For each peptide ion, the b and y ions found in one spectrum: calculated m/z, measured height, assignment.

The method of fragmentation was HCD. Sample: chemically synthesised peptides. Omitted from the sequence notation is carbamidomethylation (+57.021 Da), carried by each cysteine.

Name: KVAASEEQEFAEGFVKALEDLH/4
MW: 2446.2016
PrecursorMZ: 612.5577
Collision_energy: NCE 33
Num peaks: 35
156.077 100 y1
228.171 7 b2
269.161 45 y2
299.208 9 b3
349.179 2 y6(2+)
358.185 9 b7(2+)
370.245 17 b4
384.188 8 y3
413.227 7 y7(2+)
422.214 3 b8(2+)
457.277 12 b5
462.761 4 y8(2+)
486.735 5 b9(2+)
492.589 3 y13(3+)
513.230 9 y4
536.295 4 y9(2+)
564.806 30 y10(2+)
586.320 36 b6
626.314 8 y5
629.327 33 y11(2+)
664.846 53 y12(2+)
697.352 20 y6
715.362 23 b7
738.380 48 y13(2+)
802.901 24 y14(2+)
825.446 14 y7
843.421 13 b8
866.931 5 y15(2+)
924.515 6 y8
931.452 1 y16(2+)
972.463 13 b9
1071.583 2 y9
1128.605 3 y10
1257.647 1 y11
1328.684 1 y12

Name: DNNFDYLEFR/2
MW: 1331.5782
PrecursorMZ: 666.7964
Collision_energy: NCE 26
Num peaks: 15
175.119 11 y1
230.077 43 b2
322.187 31 y2
344.120 27 b3
451.230 40 y3
491.188 10 b4
495.240 1 y7(2+)
552.261 3 y8(2+)
564.314 42 y4
606.215 3 b5
727.377 56 y5
769.279 3 b6
842.404 100 y6
989.473 49 y7
1103.516 33 y8

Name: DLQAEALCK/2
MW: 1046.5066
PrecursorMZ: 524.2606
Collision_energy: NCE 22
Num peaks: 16
147.113 11 y1
229.118 59 b2
307.143 20 y2
357.177 42 b3
410.205 85 y7(2+)
420.228 14 y3
428.214 18 b4
466.747 7 y8(2+)
491.265 25 y4
557.257 7 b5
620.307 34 y5
628.294 6 b6
691.344 100 y6
741.378 4 b7
819.403 52 y7
901.408 3 b8

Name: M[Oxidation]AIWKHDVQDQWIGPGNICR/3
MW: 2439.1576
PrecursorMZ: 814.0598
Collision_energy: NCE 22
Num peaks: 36
175.119 3 y1
219.080 5 b2
332.164 11 b3
335.150 3 y2
358.679 7 y6(2+)
387.190 5 y7(2+)
443.732 4 y8(2+)
499.250 1 b8(2+)
518.243 3 b4
536.771 3 y9(2+)
563.279 4 b9(2+)
600.801 3 y10(2+)
619.298 3 y5
620.793 15 b10(2+)
684.822 15 b11(2+)
716.351 34 y6
722.344 4 y12(2+)
773.372 100 y7
777.862 37 b12(2+)
834.404 52 b13(2+)
862.914 19 b14(2+)
886.456 36 y8
897.921 1 y15(2+)
898.424 4 b7
961.968 1 y16(2+)
996.973 1 b17(2+)
997.492 5 b8
1053.515 3 b18(2+)
1055.008 7 y17(2+)
1072.536 14 y9
1111.550 3 y18(2+)
1125.551 3 b9
1200.594 4 y10
1240.578 4 b10
1315.621 3 y11
1368.636 3 b11

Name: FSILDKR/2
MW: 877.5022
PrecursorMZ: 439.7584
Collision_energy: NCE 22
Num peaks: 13
175.119 8 y1
235.108 44 b2
266.166 2 y4(2+)
303.214 100 y2
322.708 65 y5(2+)
348.192 12 b3
366.224 65 y6(2+)
418.241 30 y3
461.276 5 b4
531.325 73 y4
576.303 31 b5
644.409 64 y5
731.441 41 y6

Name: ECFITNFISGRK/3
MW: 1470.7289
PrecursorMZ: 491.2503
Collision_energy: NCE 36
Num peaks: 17
147.113 5 y1
224.137 2 y4(2+)
290.081 14 b2
354.214 4 y6(2+)
360.235 9 y3
411.235 8 y7(2+)
437.149 10 b3
447.267 100 y4
461.759 20 y8(2+)
518.301 5 y9(2+)
550.233 1 b4
560.352 61 y5
591.835 2 y10(2+)
707.420 35 y6
821.463 25 y7
922.510 44 y8
1035.595 4 y9

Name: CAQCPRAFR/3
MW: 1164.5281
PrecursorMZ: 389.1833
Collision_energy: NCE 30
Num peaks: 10
175.119 24 y1
232.075 7 b2
322.187 3 y2
323.693 35 y5(2+)
360.134 5 b3
393.224 9 y3
403.708 46 y6(2+)
467.737 88 y7(2+)
503.256 100 y8(2+)
646.378 1 y5

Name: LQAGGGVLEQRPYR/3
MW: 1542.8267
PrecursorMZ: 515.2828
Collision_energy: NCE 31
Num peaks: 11
175.119 2 y1
242.150 14 b2
313.187 2 b3
360.201 4 y5(2+)
435.235 3 y3
481.264 4 y7(2+)
559.309 3 y9(2+)
587.820 5 y10(2+)
616.331 26 y11(2+)
651.849 100 y12(2+)
715.879 7 y13(2+)